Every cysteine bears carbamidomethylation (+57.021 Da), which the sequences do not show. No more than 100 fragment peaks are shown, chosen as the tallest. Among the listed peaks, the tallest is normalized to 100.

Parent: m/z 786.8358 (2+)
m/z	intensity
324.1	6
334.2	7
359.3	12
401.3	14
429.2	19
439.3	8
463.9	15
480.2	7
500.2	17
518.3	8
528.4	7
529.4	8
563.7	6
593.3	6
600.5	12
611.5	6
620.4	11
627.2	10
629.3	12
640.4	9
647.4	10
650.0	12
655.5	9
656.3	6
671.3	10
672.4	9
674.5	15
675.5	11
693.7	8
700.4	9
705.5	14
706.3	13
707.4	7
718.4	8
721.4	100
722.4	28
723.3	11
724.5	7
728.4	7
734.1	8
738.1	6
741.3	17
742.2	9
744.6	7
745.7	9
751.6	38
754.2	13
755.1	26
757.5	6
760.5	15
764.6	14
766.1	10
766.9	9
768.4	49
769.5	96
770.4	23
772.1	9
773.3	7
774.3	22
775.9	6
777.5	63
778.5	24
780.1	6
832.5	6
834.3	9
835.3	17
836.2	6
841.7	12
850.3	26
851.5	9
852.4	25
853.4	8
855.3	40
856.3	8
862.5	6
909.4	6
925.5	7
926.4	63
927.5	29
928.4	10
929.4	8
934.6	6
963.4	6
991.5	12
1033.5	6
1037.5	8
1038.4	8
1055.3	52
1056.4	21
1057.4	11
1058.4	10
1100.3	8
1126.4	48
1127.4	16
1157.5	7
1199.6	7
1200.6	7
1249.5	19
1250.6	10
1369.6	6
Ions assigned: b3 at 334.2; b4-H2O at 429.2; y8 2+ at 463.9; y4 at 480.2; b5-H2O at 500.2; b5 at 518.3; y9 2+ at 528.4; y10 2+ at 563.7; y11 2+ at 620.4; y5 at 627.2; b6-H2O at 629.3; b6 at 647.4; b7-H2O at 700.4; b7 at 718.4; y6 at 741.3; y6 iso1 at 742.2; precursor-H2O 2+ at 777.5; b8 at 832.5; y7 at 855.3; y7 iso1 at 856.3; y8-NH3 at 909.4; y8 at 926.4; y8 iso1 at 927.5; y9-H2O at 1037.5; y9-NH3 at 1038.4; y9 at 1055.3; y9 iso1 at 1056.4; y10 at 1126.4; y10 iso1 at 1127.4
Proposed peptide: EGFIAEANNM(+15.99)M(+15.99)EGK (0.99)
Calculated monoisotopic mass: 1571.6596 Da | Precursor mass error: -1.6 ppm | Share of listed intensity explained: 35% | Bond coverage: 8 of 13

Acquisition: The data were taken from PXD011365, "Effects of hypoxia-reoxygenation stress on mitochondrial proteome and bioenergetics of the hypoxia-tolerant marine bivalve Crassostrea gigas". Species: Magallana gigas. The sample: material: gill mitochondria; extract: phosphoprotein-enriched mitochondrial proteins. Proteins were digested with trypsin. Acquired with CID fragmentation. The fragment scans are low resolution (about ±0.5 m/z).